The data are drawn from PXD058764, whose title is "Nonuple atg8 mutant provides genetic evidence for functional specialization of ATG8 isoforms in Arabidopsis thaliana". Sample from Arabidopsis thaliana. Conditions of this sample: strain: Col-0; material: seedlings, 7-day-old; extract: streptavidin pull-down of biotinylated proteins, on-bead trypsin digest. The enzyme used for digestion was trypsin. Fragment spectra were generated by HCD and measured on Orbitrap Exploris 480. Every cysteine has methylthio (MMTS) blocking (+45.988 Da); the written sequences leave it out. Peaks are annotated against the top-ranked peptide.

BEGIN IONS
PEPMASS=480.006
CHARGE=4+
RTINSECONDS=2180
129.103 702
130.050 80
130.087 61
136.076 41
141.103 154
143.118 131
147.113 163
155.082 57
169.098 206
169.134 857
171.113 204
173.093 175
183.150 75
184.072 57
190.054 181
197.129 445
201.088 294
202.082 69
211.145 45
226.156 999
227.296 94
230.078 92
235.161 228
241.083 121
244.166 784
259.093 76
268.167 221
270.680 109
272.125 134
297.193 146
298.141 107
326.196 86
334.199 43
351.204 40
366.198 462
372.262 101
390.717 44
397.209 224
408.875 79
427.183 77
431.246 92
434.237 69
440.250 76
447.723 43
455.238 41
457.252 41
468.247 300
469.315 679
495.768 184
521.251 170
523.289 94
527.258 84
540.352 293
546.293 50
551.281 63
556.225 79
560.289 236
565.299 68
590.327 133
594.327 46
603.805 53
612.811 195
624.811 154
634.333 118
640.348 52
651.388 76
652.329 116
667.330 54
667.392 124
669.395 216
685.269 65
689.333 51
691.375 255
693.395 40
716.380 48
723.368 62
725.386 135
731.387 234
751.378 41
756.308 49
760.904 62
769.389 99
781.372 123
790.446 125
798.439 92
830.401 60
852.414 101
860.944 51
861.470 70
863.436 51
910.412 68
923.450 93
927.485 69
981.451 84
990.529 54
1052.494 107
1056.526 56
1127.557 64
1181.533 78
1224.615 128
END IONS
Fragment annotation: {"y2-H2O": 226.156, "a2": 169.134, "y2": 244.166, "y1-H2O": 129.103, "y4": 469.315, "b2": 197.129, "b5": 468.247, "int AE": 201.088, "y5": 540.352, "b11 2+": 560.289, "y4 2+": 235.161, "b4": 397.209, "b3": 268.167, "y6": 669.395, "int AP": 169.098, "int VA": 171.113, "y11 2+": 612.811, "b10 2+": 495.768, "int AE-CO": 173.093, "y1": 147.113, "b12 2+": 624.811, "int AP-CO": 141.103, "int APK": 297.193, "y13 2+": 725.386, "int AEA": 272.125, "int VA-CO": 143.118, "y11": 1224.615, "b8": 790.446, "int EE-H2O": 241.083, "int PKPAEE": 652.329, "y5 2+": 270.680, "int EAP": 298.141, "y3": 372.262, "int PKPAE": 523.289, "b9 2+": 431.246, "y7": 798.439, "y6-H2O 2+": 326.196, "int PAEEE": 556.225, "y11 3+": 408.875, "int PAEE": 427.183, "a5": 440.250, "int EE": 259.093, "y6-H2O": 651.388, "y8": 927.485, "b6": 565.299, "int PAEEEE": 685.269, "y10": 1127.557, "b11-H2O 2+": 551.281, "y14 2+": 760.904, "y1-NH3": 130.087, "y9": 1056.526, "b10": 990.529, "y11-H2O 2+": 603.805, "b13 2+": 689.333, "y16 2+": 860.944, "y13-H2O 2+": 716.380, "y7-H2O 2+": 390.717, "y8-H2O 2+": 455.238, "b7": 693.395}
First choice: PVAEAPKPAEEEEAPKPK
Confidence: very strong
PTMs: none
Molecular formula: C85H137N21O29
Explained intensity: 74%
Bond coverage: 16 of 17
Peptide ends: one end was not made by the enzyme
Residues whose order the peaks leave open: P1-V2